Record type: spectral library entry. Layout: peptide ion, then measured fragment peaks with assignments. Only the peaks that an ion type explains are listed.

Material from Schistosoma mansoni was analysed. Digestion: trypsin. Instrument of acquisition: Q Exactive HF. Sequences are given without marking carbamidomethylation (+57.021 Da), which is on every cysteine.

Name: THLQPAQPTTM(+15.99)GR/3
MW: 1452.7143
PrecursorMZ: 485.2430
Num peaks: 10
101.071 23 Q immonium
110.071 13 H immonium
175.118 21 y1
239.113 29 b2
352.197 13 b3
416.225 9 y4-CH4SO
480.256 95 b4
614.324 100 y6-CH4SO
648.344 14 b6
678.319 63 y6
How sure: 99%

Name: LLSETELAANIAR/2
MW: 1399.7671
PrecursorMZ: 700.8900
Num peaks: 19
102.055 3 E immonium
173.128 2 internal-LS-CO
175.118 11 y1
183.113 2 internal-LS-H2O
199.180 38 a2
201.123 2 internal-LS
217.082 3 internal-SE
227.175 15 b2
296.197 2 b3-H2O
314.208 3 b3
473.283 6 y4
544.320 15 y5
615.355 44 y6
728.441 35 y7
857.481 24 y8
958.531 37 y9
1087.572 18 y10
1156.601 6 y11-H2O
1174.603 100 y11
How sure: 99%

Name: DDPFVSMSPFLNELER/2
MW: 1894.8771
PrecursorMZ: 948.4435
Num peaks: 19
175.118 5 y1
217.133 15 internal-PF-CO
245.128 13 internal-PF
310.103 1 b3-H2O
328.113 14 b3
344.196 4 internal-PFV
360.155 1 internal-DPF
417.244 2 y3
447.188 6 a4
457.173 2 b4-H2O
475.181 13 b4
574.249 6 b5
660.330 3 y5
1017.533 51 y8
1104.566 38 y9
1235.606 19 y10
1305.618 3 y11-NH3
1322.636 100 y11
1421.709 21 y12
How sure: 99%